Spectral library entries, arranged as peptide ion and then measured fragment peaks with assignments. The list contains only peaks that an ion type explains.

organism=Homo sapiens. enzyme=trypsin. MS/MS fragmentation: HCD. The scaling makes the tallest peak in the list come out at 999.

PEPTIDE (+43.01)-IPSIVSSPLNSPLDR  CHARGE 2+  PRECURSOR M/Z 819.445
185.09	207	int(PS)
185.16	24	int(IV-CO)
213.16	17	int(IV)
254.15	22	b2
280.16	339	int(PSI-H2O)
298.18	410	int(PSI)
300.19	20	int(SIV)
323.17	94	b3-H2O
341.18	31	b3
385.21	26	int(SSPL)
397.24	317	int(PSIV)
454.27	30	b4
456.25	22	y8++
484.27	104	int(PSIVS)
500.28	104	y4
571.31	65	int(PSIVSS)
587.31	98	y5
649.36	29	y12++
701.35	57	y6
732.39	62	y14-H2O++
732.89	65	y14-NH3++
741.40	634	y14++
814.43	35	y7
894.47	20	y8-NH3
911.49	819	y8
998.52	424	y9
1067.54	34	y10-H2O
1068.52	33	y10-NH3
1085.55	999	y10
1167.61	20	y11-NH3
1184.62	671	y11
1297.71	90	y12
1384.74	101	y13
Confidence in the match: very strong, 99%

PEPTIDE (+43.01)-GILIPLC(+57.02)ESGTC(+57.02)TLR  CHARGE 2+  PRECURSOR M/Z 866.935
183.15	27	int(IP-CO)
186.12	32	a2
211.14	21	int(IP)
214.12	359	b2
299.21	83	a3
327.20	653	b3
371.17	17	int(PLC(+57.02))
440.29	70	b4
500.22	14	int(PLC(+57.02)E)
542.23	12	y9++
549.28	11	y4
647.30	192	y11++
703.84	34	y12++
707.35	24	y6
794.38	44	y7
923.42	38	y8
1083.45	73	y9
1196.54	22	y10
1275.58	19	y11-H2O
1276.57	21	y11-NH3
1293.59	999	y11
1406.67	45	y12
Confidence in the match: very strong, 99%

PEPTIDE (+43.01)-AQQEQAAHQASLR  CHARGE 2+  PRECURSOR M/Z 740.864
200.10	225	int(QA)
240.10	85	int(QE-H2O)
243.11	292	b2
257.12	139	int(QQ)
258.11	169	int(QE)
288.20	99	y2
371.17	185	b3
375.23	263	y3
386.17	170	int(QQE)
446.27	338	y4
457.20	102	int(QEQA)
482.75	93	y9-NH3++
500.21	255	b4
555.79	92	y10++
574.33	453	y5
610.81	107	y11-H2O++
611.30	252	y11-NH3++
619.81	242	y11++
674.84	219	y12-H2O++
675.33	492	y12-NH3++
682.27	105	b6-NH3
683.84	238	y12++
699.30	221	b6
711.39	799	y6
732.35	999	p-NH3++
782.42	691	y7
853.46	674	y8
907.40	108	b8
981.52	569	y9
1035.46	99	b9
1093.53	84	y10-NH3
1110.56	600	y10
1238.62	308	y11
Confidence in the match: very strong, 99%

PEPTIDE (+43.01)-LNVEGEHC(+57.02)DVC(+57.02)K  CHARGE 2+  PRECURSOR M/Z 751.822
129.10	743	a1
130.09	158	y1-NH3
133.04	127	immonium C(cam)
147.11	273	y1
157.10	611	b1
186.12	323	int(NV-CO)
214.12	123	int(NV)
254.11	129	b2-NH3
271.14	999	b2
289.13	121	y2-H2O
307.14	628	y2
342.21	166	a3
370.21	263	b3
406.21	156	y3
413.12	146	int(HC(+57.02)D)
512.19	136	int(HC(+57.02)DV)
521.24	174	y4
681.27	397	y5
818.33	419	y6
1004.39	582	y8
1097.43	126	b9
1115.42	189	y9-H2O
1133.43	431	y9
1232.50	146	y10
Confidence in the match: very strong, 99%